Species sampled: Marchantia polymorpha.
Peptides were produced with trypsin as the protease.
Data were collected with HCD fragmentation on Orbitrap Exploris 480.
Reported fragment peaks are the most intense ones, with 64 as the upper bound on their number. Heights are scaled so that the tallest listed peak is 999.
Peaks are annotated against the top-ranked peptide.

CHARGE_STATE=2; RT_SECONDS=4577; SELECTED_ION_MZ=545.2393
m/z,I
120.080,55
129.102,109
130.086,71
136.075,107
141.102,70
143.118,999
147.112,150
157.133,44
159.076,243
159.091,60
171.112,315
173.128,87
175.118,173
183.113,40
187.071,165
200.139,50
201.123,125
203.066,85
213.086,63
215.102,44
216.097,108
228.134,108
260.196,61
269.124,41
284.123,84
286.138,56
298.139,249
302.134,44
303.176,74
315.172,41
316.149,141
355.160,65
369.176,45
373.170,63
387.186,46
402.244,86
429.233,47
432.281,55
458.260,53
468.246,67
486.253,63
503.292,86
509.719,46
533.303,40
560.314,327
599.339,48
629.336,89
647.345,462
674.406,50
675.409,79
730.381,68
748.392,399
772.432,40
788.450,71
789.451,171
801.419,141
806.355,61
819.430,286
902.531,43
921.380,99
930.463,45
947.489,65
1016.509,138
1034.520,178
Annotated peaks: y1+ at 147.112, y2+ at 260.196, y6+ at 806.355, y7+ at 921.380, y8++ at 509.719, b3+ at 284.123, b4+ at 355.160, y1-H2O+ at 129.102, y1-NH3+ at 130.086, a2+ at 141.102, immonium Y at 136.075
Plausible peptides:
  APDAYYC(mmts)LK | probable
Molecular formula: C49H72N10O14S2
Share of listed intensity explained: 12%
Measured neutral mass: 1088.464 Da
Residues the ladder does not order: Y5-C7
Probably mixed in: AVDSLLSQATSGTVQR (3+, m/z 544.95): b2+ at 171.112, y1+ at 175.118, b3+ at 286.138, y2+ at 303.176, b4+ at 373.170, y3+ at 402.244, b5+ at 486.253, y4+ at 503.292, y5+ at 560.314, b6+ at 599.339, y6+ at 647.345, y7+ at 748.392, y8+ at 819.430, y9+ at 947.489, y10+ at 1034.520